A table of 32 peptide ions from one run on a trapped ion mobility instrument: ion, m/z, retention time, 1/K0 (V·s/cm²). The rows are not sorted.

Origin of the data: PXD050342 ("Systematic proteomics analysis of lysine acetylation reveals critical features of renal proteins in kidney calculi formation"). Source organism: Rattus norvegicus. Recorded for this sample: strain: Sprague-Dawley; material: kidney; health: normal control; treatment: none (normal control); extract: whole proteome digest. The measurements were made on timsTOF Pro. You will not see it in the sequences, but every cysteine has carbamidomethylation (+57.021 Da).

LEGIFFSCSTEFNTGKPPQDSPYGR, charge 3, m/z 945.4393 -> 1/K0 1.034, RT 66.0 min
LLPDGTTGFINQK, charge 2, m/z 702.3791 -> 1/K0 1.011, RT 47.6 min
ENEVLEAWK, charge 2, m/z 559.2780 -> 1/K0 0.893, RT 43.1 min
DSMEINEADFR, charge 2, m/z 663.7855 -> 1/K0 0.951, RT 41.7 min
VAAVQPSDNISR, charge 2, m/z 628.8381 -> 1/K0 0.949, RT 17.2 min
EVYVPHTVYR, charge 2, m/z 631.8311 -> 1/K0 0.963, RT 27.0 min
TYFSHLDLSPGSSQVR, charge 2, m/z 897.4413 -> 1/K0 1.137, RT 41.3 min
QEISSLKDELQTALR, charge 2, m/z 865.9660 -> 1/K0 1.150, RT 58.2 min
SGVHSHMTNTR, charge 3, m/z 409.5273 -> 1/K0 0.796, RT 6.3 min
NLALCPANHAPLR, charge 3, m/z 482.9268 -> 1/K0 0.853, RT 31.7 min
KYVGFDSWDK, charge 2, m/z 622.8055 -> 1/K0 0.940, RT 34.9 min
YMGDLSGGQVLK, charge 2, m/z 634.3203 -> 1/K0 0.980, RT 39.4 min
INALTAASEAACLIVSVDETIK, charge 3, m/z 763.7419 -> 1/K0 1.019, RT 86.2 min
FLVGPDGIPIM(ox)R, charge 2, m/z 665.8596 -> 1/K0 0.978, RT 62.6 min
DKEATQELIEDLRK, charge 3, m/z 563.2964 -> 1/K0 0.847, RT 41.5 min
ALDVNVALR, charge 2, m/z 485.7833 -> 1/K0 0.858, RT 43.9 min
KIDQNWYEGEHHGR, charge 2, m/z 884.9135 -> 1/K0 1.084, RT 12.1 min
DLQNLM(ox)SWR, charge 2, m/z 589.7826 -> 1/K0 0.934, RT 46.4 min
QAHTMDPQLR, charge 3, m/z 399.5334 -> 1/K0 0.772, RT 12.2 min
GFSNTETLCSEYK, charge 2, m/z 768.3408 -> 1/K0 1.045, RT 30.8 min
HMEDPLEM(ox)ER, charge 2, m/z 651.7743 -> 1/K0 0.953, RT 20.9 min
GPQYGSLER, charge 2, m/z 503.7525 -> 1/K0 0.854, RT 16.1 min
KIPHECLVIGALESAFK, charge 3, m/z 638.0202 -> 1/K0 0.867, RT 69.8 min
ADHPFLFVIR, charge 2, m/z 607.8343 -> 1/K0 0.956, RT 62.1 min
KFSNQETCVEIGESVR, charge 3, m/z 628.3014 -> 1/K0 0.915, RT 29.2 min
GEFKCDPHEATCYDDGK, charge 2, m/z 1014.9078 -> 1/K0 1.169, RT 13.6 min
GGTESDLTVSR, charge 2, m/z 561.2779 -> 1/K0 0.887, RT 14.3 min
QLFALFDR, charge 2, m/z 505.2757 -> 1/K0 0.869, RT 70.9 min
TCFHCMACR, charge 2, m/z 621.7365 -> 1/K0 0.946, RT 11.2 min
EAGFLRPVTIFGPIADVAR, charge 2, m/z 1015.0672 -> 1/K0 1.241, RT 79.5 min
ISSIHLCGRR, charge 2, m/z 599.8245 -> 1/K0 0.973, RT 12.7 min
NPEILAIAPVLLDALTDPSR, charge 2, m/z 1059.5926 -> 1/K0 1.233, RT 88.3 min